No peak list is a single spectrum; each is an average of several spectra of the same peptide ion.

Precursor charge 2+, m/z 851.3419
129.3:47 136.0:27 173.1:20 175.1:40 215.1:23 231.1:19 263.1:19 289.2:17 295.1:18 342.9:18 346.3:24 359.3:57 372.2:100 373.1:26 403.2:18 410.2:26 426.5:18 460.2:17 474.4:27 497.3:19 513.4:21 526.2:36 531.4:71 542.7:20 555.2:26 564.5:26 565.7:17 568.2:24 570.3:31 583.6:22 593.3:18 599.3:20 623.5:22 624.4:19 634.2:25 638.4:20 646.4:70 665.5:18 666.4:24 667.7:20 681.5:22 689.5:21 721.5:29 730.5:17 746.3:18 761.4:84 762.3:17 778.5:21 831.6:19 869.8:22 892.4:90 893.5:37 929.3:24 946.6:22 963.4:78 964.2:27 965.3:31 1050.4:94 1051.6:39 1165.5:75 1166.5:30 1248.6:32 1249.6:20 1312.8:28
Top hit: EIM[Oxidation]M[Oxidation]DSAMDDGDLAR
Est. probability: 0.99
PTMs: oxidation on M3 and oxidation on M4 | Elemental formula: C65H108N18O29S3 | Monoisotopic mass: 1700.6692 Da | Matched intensity: 55% | Bonds covered: 11 of 14 | Residues the ladder does not order: E1-I2, L13-A14
Identified fragments: 175.1 = y1+ | 215.1 = a2+ | 359.3 = y3+ | 372.2 = b3-H2O+ | 373.1 = b3-H2O+ M+1 | 474.4 = y4+ | 513.4 = y5-H2O+ | 526.2 = y10++ | 531.4 = y5+ | 583.6 = y11++ | 634.2 = b5-H2O+ | 646.4 = y6+ | 730.5 = y13++ | 761.4 = y7+ | 762.3 = y7+ M+1 | 892.4 = y8+ | 893.5 = y8+ M+1 | 963.4 = y9+ | 964.2 = y9+ M+1 | 1050.4 = y10+ | 1051.6 = y10+ M+1 | 1165.5 = y11+ | 1166.5 = y11+ M+1

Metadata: The sample is from Zea mays. Fragmentation was done with HCD. Fragment masses are of low resolution, good to about 0.5 m/z.